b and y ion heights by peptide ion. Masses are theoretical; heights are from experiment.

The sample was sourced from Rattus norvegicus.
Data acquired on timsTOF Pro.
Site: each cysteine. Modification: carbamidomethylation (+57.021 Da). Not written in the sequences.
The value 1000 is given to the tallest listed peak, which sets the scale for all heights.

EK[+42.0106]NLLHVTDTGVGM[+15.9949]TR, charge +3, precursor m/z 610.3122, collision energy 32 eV
290.150 <617> "y5++"
300.155 <681> "b2"
389.216 <738> "b6++"
414.198 <362> "b3"
423.202 <369> "y3"
480.223 <1000> "y4"
527.282 <312> "b4"
579.292 <340> "y5"
595.285 <532> "y11++"
597.312 <284> "b10++"
625.822 <525> "b11++"
636.313 <794> "y6"
640.366 <248> "b5"
651.827 <475> "y12++"
708.369 <496> "y13++"
737.361 <340> "y7"
765.391 <489> "y14++"
777.385 <248> "b14++"
777.425 <312> "b6"
850.443 <461> "y15++"
852.388 <78> "y8"
953.436 <858> "y9"
977.541 <71> "b8"
1052.504 <390> "y10"
1092.568 <291> "b9"
1189.563 <78> "y11"

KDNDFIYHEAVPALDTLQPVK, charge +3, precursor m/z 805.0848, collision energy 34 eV
473.199 <552> "b4"
517.241 <533> "b8++"
541.316 <571> "y10++"
581.762 <1000> "b9++"
590.850 <371> "y11++"
617.280 <705> "b10++"
666.815 <819> "b11++"
759.420 <600> "y14++"
800.451 <448> "y7"
896.415 <619> "b7"
913.535 <238> "y8"
971.981 <209> "b17++"
984.572 <190> "y9"
1033.474 <533> "b8"
1036.010 <486> "b18++"
1081.625 <867> "y10"
1143.076 <676> "y20++"
1251.731 <209> "y12"
1332.622 <362> "b11"
1380.773 <314> "y13"

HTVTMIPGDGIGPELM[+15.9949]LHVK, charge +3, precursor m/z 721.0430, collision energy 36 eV
383.240 <365> "y3"
439.230 <290> "b4"
491.773 <446> "y8++"
496.324 <237> "y4"
505.242 <650> "b10++"
520.284 <613> "y9++"
570.270 <118> "b5"
643.360 <194> "y5"
683.354 <151> "b6"
703.343 <1000> "b14++"
739.887 <285> "y14++"
756.444 <306> "y6"
837.429 <468> "b8"
952.456 <108> "b9"
982.539 <274> "y8"
1009.477 <237> "b10"
1012.531 <339> "y19++"
1039.560 <177> "y9"
1122.561 <242> "b11"
1152.645 <48> "y10"

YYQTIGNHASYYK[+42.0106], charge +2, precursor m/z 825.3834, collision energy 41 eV
327.134 <476> "b2"
352.187 <1000> "y2"
455.193 <344> "b3"
515.250 <428> "y3"
556.240 <323> "b4"
602.282 <249> "y4"
669.324 <58> "b5"
673.319 <566> "y5"
726.346 <423> "b6"
810.378 <233> "y6"
840.389 <169> "b7"
924.421 <291> "y7"
981.442 <614> "y8"
1048.485 <323> "b9"
1094.526 <444> "y9"
1135.517 <212> "b10"
1195.574 <508> "y10"
1298.580 <201> "b11"
1323.633 <206> "y11"
1461.643 <376> "b12"